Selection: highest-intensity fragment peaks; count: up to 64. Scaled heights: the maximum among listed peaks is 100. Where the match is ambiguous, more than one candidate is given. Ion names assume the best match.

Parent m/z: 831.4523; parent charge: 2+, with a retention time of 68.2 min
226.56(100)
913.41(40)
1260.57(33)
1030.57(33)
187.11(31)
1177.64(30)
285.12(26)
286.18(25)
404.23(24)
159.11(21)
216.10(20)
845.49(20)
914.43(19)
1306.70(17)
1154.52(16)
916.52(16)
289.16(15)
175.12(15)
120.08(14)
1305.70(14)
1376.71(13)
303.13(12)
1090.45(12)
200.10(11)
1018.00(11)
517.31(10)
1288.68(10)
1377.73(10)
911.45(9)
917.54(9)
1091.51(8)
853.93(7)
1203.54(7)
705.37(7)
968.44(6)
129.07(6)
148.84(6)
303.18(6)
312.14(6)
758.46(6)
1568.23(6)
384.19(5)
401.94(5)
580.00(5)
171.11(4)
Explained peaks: 175.12 [y1 +R], 303.18 [y2 +Q], 404.23 [y3 +T], 517.31 [y4 +I], 758.46 [y6 +QL], 845.49 [y7 +S], 916.52 [y8 +A], 1030.57 [y9 +N], 1177.64 [y10 +F], 1305.70 [y11 +Q], 187.11 [b2 +SV], 286.18 [b3 +V], 1288.68 [y11-17], 159.11 [a2], 120.08 [imm F], 1306.70 [y11 isotope]
Suggested sequence: SVVAQFNASQLITQR (0.99)
Formula: C72H120N22O23; Calculated monoisotopic mass: 1660.8897 Da; Precursor error: +0.2 ppm; Matched intensity: 40%; Bond coverage: 12 of 14; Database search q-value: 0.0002; Precursor neutral mass: 1660.890 Da; Order not fixed by the main ion series: S1-V2, Q10-L11

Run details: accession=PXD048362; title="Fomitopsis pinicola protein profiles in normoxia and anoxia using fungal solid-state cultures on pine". Sample origin: Fomitopsis pinicola. Protein cleavage by trypsin. Which instrument? Orbitrap Exploris 480.